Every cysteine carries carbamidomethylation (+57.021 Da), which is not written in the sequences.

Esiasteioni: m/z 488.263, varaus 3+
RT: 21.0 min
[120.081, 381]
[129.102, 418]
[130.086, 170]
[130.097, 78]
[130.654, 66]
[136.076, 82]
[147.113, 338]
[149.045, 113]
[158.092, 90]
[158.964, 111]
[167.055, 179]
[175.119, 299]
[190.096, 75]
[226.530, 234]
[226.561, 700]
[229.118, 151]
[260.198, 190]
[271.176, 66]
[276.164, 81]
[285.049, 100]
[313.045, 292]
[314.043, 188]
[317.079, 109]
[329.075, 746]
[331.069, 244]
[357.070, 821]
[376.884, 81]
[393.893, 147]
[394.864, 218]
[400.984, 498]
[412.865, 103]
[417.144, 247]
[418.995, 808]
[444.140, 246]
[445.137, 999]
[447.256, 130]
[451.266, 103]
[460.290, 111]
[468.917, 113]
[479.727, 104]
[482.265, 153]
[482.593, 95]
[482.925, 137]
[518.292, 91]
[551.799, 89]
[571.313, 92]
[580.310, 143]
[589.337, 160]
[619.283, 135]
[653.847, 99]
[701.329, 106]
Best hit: FREEGVREVVSR
Confidence in the match: very high
Explained intensity: 17%
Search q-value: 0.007
Precursor neutral mass: 1461.767 Da
Order not fixed by the main ion series: F1-R2, V6-R7, V9-S11
Ion assignments:
120.081,imm(F)
158.092,y1-NH3
175.119,y1
451.266,y8++
460.290,y4
482.265,prec-H2O+++
482.593,prec-NH3+++
482.925,prec-NH3+++ isotope
571.313,y5-H2O
580.310,y10++
589.337,y5
619.283,b5
701.329,b6-NH3

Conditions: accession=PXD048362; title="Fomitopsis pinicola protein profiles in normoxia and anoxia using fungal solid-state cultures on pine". The sample was prepared from Fomitopsis pinicola. Digested with trypsin. Spectra from Orbitrap Exploris 480.